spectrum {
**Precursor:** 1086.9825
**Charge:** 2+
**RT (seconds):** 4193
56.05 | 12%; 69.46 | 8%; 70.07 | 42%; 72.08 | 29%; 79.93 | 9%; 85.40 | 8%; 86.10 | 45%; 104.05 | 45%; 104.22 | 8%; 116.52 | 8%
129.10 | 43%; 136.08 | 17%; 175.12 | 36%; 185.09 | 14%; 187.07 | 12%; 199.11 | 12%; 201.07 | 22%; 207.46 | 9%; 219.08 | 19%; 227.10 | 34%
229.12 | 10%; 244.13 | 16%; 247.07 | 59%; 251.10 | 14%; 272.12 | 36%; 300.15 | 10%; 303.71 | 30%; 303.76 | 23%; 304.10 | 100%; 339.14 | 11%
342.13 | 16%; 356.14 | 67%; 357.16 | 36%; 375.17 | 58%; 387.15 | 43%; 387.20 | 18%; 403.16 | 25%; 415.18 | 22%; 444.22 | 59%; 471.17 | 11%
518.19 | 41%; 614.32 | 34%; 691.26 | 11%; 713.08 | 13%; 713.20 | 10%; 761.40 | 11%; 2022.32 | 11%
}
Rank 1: MDGVDPEEYSAFAFGLGPDR
Match confidence: 90%
Alternative assignments: none close
Modifications: none
Chemical formula: C96H137N23O33S
Calculated mass: 2171.9470 Da
Precursor mass error: +1.6 ppm
Share of listed intensity explained: 71%
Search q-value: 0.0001
Protein: Phenylalanine--tRNA ligase alpha subunit (pheS, A0A3F3HGZ0)
Protein positions: 300-319
Observed mass: 2171.950 Da
Order not shown by the fragments: M1-D2, P6-A13, G15-L16, P18-D19
Peaks accounted for: 304.10 = b3+; 356.14 = int PEE; 247.07 = b2+; 444.22 = y4+; 375.17 = a4+; 86.10 = imm L/I; 104.05 = imm M; 387.15 = int DGVD; 70.07 = imm P; 518.19 = b5+; 175.12 = y1+; 272.12 = int DGV; 614.32 = y6+; 227.10 = int PE; 72.08 = imm V; 403.16 = b4+; 219.08 = a2+; 387.20 = y3+; 136.08 = imm Y; 342.13 = int DPE; 251.10 = int YS; 199.11 = int PE-CO; 471.17 = int DPEE; 761.40 = y7+

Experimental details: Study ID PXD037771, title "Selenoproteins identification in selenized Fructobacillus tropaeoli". Organism of origin: Fructobacillus tropaeoli. Digestion enzyme: trypsin. Spectra were acquired by HCD fragmentation; the instrument was Q Exactive HF.